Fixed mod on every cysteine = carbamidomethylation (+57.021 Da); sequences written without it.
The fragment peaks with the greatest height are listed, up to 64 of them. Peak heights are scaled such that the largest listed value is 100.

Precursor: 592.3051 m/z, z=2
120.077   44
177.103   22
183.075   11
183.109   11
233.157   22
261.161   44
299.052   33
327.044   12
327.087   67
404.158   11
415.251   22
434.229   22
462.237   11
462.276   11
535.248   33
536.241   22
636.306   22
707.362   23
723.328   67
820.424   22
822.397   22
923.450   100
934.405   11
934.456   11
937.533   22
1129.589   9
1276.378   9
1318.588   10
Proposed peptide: LFTVSTMDAAK
Match probability: 99%
Other possibilities: n/a
Mods: none; Mass error: +0.2 ppm; Cleavages seen: 5 of 10; From protein: DNA replication licensing factor MCM5 (LOC101502490, A0A1S2YQK4); Protein's organism: Cicer arietinum
Identified fragments: y(5) (535.248); y(6) (636.306); y(7) (723.328); y(8) (822.397); y(9) (923.450); y(9)^2 (462.237); b(2) (261.161)

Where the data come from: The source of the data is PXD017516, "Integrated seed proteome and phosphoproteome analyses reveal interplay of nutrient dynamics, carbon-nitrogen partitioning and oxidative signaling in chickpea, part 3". The material is from Cicer arietinum. The protease used was trypsin. Recorded on TripleTOF 6600.